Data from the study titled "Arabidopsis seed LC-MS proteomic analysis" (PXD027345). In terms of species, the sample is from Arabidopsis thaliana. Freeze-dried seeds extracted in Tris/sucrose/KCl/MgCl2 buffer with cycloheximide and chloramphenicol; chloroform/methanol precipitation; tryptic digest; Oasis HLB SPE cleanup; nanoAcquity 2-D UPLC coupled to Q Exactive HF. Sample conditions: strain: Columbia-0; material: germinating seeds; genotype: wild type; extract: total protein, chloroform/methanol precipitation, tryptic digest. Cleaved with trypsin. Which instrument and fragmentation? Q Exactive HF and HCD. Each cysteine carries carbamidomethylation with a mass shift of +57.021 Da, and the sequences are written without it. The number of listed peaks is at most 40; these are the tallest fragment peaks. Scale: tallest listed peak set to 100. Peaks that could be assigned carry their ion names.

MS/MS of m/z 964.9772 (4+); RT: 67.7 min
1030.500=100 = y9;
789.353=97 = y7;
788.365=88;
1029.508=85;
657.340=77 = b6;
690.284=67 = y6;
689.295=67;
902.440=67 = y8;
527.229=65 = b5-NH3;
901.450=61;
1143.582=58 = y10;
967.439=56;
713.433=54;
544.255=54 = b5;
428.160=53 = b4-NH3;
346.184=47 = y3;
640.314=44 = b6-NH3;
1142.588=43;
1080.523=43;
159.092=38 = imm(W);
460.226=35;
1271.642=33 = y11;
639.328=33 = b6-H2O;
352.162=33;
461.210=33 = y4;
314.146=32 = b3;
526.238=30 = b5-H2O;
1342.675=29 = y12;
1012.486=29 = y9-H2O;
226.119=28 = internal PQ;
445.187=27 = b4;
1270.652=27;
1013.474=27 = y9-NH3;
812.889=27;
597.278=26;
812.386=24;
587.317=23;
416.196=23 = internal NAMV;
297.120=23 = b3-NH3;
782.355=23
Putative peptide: QNAMVLPQWN(+0.98)ANANAILYVTDGEAQIQIVNDN(+0.98)GNR - 0.20 / QNAMVLPQWNAN(+0.98)ANAILYVTDGEAQIQIVNDN(+0.98)GNR - 0.20 / QNAMVLPQWNANANAILYVTDGEAQIQIVN(+0.98)DNGNR via the M+1 peak - 0.15 / QNAMVLPQWNANAN(+0.98)AILYVTDGEAQIQIVNDN(+0.98)GNR - 0.15
Precursor neutral mass: 3855.880 Da